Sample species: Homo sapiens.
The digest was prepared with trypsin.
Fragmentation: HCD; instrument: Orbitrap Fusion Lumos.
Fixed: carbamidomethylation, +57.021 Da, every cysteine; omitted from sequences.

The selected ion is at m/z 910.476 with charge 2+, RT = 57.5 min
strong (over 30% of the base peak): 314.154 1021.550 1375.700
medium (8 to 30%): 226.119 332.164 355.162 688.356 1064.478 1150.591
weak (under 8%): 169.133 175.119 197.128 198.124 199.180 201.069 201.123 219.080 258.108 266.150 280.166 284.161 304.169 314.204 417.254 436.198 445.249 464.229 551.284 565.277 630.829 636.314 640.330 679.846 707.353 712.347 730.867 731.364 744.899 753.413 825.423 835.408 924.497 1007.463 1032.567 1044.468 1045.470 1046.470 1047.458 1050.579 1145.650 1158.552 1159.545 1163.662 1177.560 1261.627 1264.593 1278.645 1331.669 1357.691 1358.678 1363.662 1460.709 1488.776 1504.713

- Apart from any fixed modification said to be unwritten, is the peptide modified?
  No.

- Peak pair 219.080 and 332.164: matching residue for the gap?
  A difference of 113.084 is observed; it matches leucine or isoleucine (L/I), residue mass 113.084.

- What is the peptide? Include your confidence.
  MSIIPQEPVLFTGTMR (confidence 0.99)

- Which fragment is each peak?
  169.133 [internal PV-CO] | 175.119 [y1] | 197.128 [internal PV] | 198.124 [internal PQ-CO] | 201.069 [b2-H2O] | 201.123 [internal SI] | 219.080 [b2] | 226.119 [internal PQ] | 258.108 [internal QE] | 304.169 [a3] | 314.154 [b3-H2O] | 332.164 [b3] | 355.162 [internal PQE] | 417.254 [a4] | 445.249 [b4] | 464.229 [y4] | 551.284 [internal PQEPV] | 565.277 [y5] | 630.829 [y11-H2O^2] | 679.846 [y12-NH3^2] | 688.356 [y12^2] | 712.347 [y6] | 744.899 [y13^2] | 825.423 [y7] | 924.497 [y8] | 1021.550 [y9] | 1150.591 [y10] | 1261.627 [y11-NH3] | 1278.645 [y11] | 1357.691 [y12-H2O] | 1358.678 [y12-NH3] | 1375.700 [y12] | 1488.776 [y13]